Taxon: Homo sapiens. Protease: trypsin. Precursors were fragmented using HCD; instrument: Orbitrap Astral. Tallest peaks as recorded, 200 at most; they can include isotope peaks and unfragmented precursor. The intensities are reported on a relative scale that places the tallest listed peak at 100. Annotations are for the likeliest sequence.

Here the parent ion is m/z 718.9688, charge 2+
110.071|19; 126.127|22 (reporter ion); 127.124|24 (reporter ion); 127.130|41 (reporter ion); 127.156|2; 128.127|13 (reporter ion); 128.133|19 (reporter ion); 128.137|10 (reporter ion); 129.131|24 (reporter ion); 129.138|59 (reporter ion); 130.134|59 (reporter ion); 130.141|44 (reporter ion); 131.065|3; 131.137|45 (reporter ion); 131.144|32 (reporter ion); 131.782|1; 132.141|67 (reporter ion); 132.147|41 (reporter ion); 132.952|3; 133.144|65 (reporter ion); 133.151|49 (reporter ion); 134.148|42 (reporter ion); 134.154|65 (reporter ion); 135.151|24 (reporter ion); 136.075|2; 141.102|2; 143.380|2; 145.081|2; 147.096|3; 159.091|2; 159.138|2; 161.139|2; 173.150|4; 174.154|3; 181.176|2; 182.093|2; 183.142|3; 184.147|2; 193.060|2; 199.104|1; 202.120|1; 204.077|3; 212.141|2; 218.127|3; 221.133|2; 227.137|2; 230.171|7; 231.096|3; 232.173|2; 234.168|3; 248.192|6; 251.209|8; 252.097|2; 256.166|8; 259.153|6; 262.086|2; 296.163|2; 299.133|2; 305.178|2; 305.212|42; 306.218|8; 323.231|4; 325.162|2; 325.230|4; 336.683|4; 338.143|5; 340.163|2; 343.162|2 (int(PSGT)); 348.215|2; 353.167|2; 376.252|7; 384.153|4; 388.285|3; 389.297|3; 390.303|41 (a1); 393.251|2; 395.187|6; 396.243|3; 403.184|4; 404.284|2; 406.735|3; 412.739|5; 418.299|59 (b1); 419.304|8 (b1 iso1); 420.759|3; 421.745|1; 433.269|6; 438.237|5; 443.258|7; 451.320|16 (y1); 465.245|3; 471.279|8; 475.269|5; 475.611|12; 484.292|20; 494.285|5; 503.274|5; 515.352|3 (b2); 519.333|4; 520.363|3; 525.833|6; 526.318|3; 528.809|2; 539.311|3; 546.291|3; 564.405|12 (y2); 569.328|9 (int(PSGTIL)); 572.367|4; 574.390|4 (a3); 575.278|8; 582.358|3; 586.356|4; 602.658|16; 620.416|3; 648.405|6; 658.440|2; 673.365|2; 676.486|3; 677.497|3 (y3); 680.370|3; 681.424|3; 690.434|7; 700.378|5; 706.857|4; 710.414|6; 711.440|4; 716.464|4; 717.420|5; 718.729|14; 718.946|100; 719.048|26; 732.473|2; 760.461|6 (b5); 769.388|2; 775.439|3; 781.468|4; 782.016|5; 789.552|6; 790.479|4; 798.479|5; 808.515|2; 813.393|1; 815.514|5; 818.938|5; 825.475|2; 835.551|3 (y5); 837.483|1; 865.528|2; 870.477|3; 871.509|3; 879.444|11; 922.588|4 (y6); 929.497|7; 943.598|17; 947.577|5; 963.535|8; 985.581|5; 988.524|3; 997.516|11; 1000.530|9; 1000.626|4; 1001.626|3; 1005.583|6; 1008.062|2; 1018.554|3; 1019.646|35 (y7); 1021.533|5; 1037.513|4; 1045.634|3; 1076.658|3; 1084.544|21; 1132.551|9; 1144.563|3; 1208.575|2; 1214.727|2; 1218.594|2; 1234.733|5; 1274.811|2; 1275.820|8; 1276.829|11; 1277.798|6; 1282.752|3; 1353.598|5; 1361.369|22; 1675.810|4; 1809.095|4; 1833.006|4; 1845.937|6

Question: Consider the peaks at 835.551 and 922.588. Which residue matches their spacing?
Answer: That is a gap of 87.037, so it matches serine (S) (residue mass 87.032).

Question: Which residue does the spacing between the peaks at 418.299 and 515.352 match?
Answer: Difference 97.053, in line with proline (P) (residue mass 97.053).

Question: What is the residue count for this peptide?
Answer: It has 8 residues.

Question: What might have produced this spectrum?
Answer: {"[TMTpro]-IPSGTILK[TMTpro]": "98%"}

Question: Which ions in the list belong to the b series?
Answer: b1, b2 and b5.